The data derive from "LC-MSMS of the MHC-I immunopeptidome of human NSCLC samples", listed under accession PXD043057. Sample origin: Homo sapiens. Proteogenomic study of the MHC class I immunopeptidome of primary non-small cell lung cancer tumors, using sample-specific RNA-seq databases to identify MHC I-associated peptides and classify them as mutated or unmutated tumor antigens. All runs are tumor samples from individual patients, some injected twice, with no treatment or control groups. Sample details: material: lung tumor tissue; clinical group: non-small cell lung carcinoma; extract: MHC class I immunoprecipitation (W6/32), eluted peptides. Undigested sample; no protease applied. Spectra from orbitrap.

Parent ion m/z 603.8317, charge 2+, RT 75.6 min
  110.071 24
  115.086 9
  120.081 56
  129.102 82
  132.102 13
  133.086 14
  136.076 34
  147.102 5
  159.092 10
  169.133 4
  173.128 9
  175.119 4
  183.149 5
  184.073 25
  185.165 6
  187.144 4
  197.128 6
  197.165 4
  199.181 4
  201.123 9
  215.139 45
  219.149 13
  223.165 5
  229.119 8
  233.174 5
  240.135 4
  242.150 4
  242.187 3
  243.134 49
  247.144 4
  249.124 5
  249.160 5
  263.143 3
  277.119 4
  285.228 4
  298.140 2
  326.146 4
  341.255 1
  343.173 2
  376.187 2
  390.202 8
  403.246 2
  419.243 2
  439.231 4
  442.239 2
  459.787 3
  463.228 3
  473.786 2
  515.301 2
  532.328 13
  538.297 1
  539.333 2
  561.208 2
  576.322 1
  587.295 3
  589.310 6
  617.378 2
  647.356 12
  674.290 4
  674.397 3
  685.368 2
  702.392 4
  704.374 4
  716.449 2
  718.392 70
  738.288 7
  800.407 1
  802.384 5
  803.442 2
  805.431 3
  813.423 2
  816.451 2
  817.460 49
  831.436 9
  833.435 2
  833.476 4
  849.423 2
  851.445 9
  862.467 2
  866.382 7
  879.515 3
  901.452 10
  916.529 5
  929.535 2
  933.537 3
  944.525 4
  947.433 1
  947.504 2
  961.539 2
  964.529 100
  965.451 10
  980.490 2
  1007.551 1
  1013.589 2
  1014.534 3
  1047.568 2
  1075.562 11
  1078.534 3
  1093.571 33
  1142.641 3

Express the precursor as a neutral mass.
Taking the proton mass 1.00728 off the m/z and then multiplying by 2 gives 1205.649 Da.

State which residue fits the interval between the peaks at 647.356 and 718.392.
The match is alanine (A): gap 71.036, residue mass 71.037.

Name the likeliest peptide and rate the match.
IEFVADRLML (secure, 99%)

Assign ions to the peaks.
imm(F) 120.081, y1 132.102, a2 215.139, FV-28 internal 219.149, b2 243.134, FV internal 247.144, EF-28 internal 249.124, y2 263.143, EF internal 277.119, ADR internal 343.173, EFV internal 376.187, b3 390.202, VADR internal 442.239, y4-17 515.301, y4 532.328, y5 647.356, y6 718.392, a7 803.442, b7-18 813.423, y7 817.460, b7 831.436, a8 916.529, b8 944.525, y8-17 947.504, y8 964.529, a9 1047.568, b9 1075.562, y9 1093.571

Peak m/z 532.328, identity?
m/z 532.328 corresponds to y4, i.e. the last 4 residues (RLML), charge 1+.

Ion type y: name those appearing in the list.
y1, y2, y4, y5, y6, y7, y8 and y9.

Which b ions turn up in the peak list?
b2, b3, b7, b8 and b9.